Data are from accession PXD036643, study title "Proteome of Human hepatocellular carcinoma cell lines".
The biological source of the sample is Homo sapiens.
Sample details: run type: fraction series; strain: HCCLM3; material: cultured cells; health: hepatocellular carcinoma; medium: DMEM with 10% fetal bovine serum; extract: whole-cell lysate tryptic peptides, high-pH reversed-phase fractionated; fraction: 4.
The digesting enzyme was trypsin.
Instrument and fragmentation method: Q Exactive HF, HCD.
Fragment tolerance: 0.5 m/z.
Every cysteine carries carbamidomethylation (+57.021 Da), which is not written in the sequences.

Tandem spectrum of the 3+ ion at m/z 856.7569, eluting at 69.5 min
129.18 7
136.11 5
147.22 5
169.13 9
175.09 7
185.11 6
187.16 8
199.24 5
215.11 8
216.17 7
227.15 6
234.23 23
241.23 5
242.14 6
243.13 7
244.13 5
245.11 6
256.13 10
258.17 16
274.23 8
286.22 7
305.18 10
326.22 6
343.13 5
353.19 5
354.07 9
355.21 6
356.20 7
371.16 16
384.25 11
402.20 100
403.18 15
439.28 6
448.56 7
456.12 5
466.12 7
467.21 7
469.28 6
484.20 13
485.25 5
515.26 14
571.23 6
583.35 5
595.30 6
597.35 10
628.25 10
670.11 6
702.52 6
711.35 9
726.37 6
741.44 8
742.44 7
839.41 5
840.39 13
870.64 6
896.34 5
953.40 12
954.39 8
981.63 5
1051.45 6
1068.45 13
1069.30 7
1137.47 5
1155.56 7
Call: N[Deamidated]GPGFHNDIDSNSTIQEILIPASK (prob. 65%); else NGPGFHN[Deamidated]DIDSNSTIQEILIPASK (prob. 30%)
The peaks do not settle the modification site.
Protein: Far upstream element-binding protein 3 (FUBP3, Q96I24); Location: 150-173
Fragment assignments for the leading candidate:
- y1-18, 129.18
- y1, 147.22
- y2, 234.23
- a3, 242.14
- y5^2+, 258.17
- y3, 305.18
- y7^2+, 371.16
- y4-18, 384.25
- y4, 402.20
- y4 iso1, 403.18
- b5-18, 456.12
- y5, 515.26
- y6, 628.25
- y7, 741.44
- b8, 840.39
- y8, 870.64
- b9, 953.40
- b9 iso1, 954.39
- y9-17, 981.63
- b10-17, 1051.45
- b10, 1068.45
- b10 iso1, 1069.30
- b11-18, 1137.47
- b11, 1155.56